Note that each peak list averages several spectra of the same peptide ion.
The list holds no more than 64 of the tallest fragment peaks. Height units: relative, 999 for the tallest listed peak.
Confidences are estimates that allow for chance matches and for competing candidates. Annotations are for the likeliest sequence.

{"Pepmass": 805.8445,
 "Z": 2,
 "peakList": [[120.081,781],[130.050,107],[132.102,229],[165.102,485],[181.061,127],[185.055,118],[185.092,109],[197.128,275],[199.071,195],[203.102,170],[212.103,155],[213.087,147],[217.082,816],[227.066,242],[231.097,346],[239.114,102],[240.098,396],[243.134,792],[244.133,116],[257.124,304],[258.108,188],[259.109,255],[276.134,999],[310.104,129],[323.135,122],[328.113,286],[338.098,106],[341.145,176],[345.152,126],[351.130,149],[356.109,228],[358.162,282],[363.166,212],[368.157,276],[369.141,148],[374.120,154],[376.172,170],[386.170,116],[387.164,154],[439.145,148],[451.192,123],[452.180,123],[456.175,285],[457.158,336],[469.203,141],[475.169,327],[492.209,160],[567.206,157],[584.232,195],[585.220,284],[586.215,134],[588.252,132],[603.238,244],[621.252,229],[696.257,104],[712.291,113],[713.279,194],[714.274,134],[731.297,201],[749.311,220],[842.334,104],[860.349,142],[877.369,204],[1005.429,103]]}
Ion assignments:
- y1, 132.102
- y3, 376.172
- b2, 276.134
- b3, 363.166
- b4, 492.209
- b5, 621.252
- b6, 749.311
- b7, 877.369
- b8, 1005.429
- y2-H2O, 243.134
- y3-H2O, 358.162
- y5-H2O, 588.252
- b2-NH3, 259.109
- b5-H2O, 603.238
- b6-H2O, 731.297
- b7-NH3, 860.349
- internal EDE-H2O, 356.109
- internal EQQ-H2O, 368.157
- internal EDE, 374.120
- internal EQQ, 386.170
- internal TEDE, 475.169
- Imm-F, 120.081
- y2-H2O iso1, 244.133
Top hit: FQSEEQQQTEDEL (confident)
Mods: none | Calculated mass: 1609.6744 Da | Share of listed intensity explained: 44% | Cleavages seen: 9 of 12

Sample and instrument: Source species: Escherichia coli. The spectra were recorded with HCD fragmentation.